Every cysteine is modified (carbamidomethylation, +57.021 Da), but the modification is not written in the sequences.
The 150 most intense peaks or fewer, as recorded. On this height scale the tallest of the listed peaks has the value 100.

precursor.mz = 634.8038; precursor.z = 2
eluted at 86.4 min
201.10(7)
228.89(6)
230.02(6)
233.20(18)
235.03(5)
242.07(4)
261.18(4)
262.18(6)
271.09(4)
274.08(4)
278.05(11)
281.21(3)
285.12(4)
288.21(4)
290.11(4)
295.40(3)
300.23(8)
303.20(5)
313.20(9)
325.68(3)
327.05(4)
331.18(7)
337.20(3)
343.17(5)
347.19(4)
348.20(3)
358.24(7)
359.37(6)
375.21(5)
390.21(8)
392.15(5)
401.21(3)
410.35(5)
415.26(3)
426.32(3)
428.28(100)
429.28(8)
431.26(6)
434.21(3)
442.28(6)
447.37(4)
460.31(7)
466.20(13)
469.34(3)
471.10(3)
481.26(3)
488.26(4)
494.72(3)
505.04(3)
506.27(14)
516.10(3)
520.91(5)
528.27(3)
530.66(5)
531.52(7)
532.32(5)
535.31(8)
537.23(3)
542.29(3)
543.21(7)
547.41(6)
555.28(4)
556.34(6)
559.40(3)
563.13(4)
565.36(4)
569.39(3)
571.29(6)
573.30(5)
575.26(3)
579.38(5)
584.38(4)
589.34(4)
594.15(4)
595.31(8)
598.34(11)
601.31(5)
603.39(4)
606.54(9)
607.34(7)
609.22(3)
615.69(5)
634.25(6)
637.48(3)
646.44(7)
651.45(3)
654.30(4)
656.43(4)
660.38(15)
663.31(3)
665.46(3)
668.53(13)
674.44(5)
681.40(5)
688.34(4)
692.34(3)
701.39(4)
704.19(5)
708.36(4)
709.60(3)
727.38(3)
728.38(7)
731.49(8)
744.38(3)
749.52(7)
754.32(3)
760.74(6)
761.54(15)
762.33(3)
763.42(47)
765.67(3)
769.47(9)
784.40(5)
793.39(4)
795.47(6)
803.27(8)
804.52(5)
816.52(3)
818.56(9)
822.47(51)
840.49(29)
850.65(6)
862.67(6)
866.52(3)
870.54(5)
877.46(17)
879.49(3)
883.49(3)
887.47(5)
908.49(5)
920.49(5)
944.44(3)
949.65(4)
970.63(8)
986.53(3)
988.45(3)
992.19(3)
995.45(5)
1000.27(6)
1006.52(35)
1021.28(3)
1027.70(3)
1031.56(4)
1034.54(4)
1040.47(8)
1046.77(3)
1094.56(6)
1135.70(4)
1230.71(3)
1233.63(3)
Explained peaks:
y2+	303.20
b3+	392.15
y3+	466.20
b4-H2O+	488.26
b4+	506.27
y4+	595.31
b5+	603.39
b6+	674.44
y6+	763.42
y7+	877.46
y8+	1040.47
b9+	1094.56
Proposed peptides:
#1 DIYNPAEYQR - 90%
Formula: C56H81N15O19; Monoisotopic mass: 1267.5833 Da; Matched intensity: 13%; Backbone bonds with an ion: 8 of 9; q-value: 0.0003; Protein match: Cytochrome b5-like Heme/Steroid binding domain family protein (CGC20_3530, A0A504WXR6); Position in protein: 74-83; Organism: Leishmania donovani

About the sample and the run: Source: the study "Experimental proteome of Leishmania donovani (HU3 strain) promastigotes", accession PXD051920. This one is from Leishmania donovani. Proteolysis: trypsin. Data were collected on LTQ Orbitrap Velos. Low-resolution MS/MS; allow 0.5 m/z on fragment masses.